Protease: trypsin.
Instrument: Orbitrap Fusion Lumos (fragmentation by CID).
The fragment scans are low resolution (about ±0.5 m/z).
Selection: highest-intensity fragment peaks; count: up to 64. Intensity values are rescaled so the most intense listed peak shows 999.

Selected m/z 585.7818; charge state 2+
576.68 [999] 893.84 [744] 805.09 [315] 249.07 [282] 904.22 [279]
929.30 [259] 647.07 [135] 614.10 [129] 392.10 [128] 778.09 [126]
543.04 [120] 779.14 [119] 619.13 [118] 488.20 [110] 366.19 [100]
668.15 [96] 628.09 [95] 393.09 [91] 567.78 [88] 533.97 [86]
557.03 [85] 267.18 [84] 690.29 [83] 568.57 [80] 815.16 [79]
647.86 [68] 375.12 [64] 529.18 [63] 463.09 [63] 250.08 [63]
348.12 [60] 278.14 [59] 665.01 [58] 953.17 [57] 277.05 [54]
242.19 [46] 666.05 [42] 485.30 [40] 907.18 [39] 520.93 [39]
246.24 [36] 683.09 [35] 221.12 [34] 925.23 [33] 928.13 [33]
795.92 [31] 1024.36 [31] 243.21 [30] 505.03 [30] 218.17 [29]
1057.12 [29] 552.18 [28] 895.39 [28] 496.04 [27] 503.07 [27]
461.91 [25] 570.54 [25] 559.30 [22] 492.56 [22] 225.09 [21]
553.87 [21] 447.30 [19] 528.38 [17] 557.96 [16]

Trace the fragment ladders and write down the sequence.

For precursor m/z 585.7818 and charge 2+: neutral mass 1169.549 Da.

y series, C-terminal end first, starting from the mass of water plus a proton (19.018):
y2 246.24: +227.22 = a gap (could be A + R, or K/Q + V, or L/I + N, in either order)
y3 375.12: +128.88 = E
y4 488.20: +113.08 = L/I
y5 619.13: +130.93 = M
y6 690.29: +71.16 = A
y7 805.09: +114.80 = D
y8 904.22: +99.13 = V
The whole peptide (MH+) lies 266.34 above the last y ion, matching a gap (could be E + H, in either order)

In the b series, reading runs from the N-terminus and begins at a proton (1.007):
b2 267.18: +266.17 = a gap (could be E + H, in either order)
b3 366.19: +99.01 = V
b? 552.18: +185.99 = a gap (could be W, or A + D, or E + G, or S + V, in either order)
b? 683.09: +130.91 = M
b? 925.23: +242.14 = a gap (could be E + L/I, or K/Q + N, in either order)
Interval from the last b ion to the full peptide (MH+ less H2O): 227.32 = a gap (could be A + R, or K/Q + V, or L/I + N, in either order)

Reading, N- to C-terminus: {266.17}VDAMLE{227.22} (unresolved stretches are given as masses). L is written for L/I.

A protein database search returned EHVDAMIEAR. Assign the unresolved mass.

Gap 266.17 -> EH (266.102)
Gap 227.22 -> AR (227.138)
Whole peptide: calculated 1169.550 Da, measured 1169.549.

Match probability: 99%
Fragment matches:
576.68	parent-H2O²⁺
805.09	y7
249.07	b2-H2O
904.22	y8
619.13	y5
488.20	y4
366.19	b3
267.18	b2
690.29	y6
375.12	y3
463.09	b4-H2O
348.12	b3-H2O
907.18	b8-H2O
246.24	y2
683.09	b6
925.23	b8
1024.36	y9-NH3
552.18	b5